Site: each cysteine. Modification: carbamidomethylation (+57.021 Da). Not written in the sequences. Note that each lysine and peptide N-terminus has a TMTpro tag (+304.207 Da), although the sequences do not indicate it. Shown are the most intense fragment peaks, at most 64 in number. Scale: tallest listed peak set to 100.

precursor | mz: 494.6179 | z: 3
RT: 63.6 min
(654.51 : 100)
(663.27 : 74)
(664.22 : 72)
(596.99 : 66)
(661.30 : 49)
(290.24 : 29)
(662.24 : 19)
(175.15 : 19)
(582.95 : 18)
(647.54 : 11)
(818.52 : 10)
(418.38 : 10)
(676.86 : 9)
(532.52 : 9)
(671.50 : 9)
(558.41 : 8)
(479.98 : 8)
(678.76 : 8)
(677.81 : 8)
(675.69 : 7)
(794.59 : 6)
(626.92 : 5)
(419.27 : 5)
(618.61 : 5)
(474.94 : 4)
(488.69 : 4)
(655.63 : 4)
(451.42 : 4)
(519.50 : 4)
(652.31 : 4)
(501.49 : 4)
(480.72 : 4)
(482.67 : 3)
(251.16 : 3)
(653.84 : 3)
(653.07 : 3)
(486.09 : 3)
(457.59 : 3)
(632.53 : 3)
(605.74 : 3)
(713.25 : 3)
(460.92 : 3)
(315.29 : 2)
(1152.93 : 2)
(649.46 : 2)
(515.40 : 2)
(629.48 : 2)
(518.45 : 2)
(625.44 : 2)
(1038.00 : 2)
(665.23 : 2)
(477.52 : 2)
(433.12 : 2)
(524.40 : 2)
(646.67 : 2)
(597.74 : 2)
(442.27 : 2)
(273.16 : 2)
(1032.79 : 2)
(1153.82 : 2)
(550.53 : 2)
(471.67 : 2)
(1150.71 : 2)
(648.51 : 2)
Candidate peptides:
  LTQFLREDR | 0.99
Molecular formula: C59[13C]7H109N17[15N]2O19
Mass error: -0.3 ppm
From protein: NEDD8 ultimate buster 1 (NUB1, Q9Y5A7)
Protein's organism: Homo sapiens
Marked peaks: y1 = 175.15; y2 = 290.24; b1 = 418.38; b2 = 519.50; b3 = 647.54; b4 = 794.59; b6++ = 532.52; b7++ = 596.99; b8++ = 654.51; y4-NH3 = 558.41; y5-NH3 = 671.50; y6-NH3 = 818.52; b2-H2O = 501.49; b3-H2O = 629.48; b3 13C = 648.51

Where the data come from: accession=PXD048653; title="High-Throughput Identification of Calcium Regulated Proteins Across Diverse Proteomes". Sample from Homo sapiens. HEK293T lysate mixed with EGTA, CaCl2, MgCl2 or both, heated 42-62 °C, soluble fraction collected; reduced, alkylated, SP3 cleanup, LysC/trypsin digestion, TMTpro labelling, fractionation; Orbitrap Eclipse LC-MS/MS. Sample conditions: strain: HEK293T; material: cell lysate, soluble fraction after heating; treatment: thermal gradient 42-62 °C (PISA). Enzyme used for proteolysis: trypsin. The instrument in this experiment was Orbitrap Eclipse; ions were fragmented by CID. Fragment tolerance: 0.5 m/z.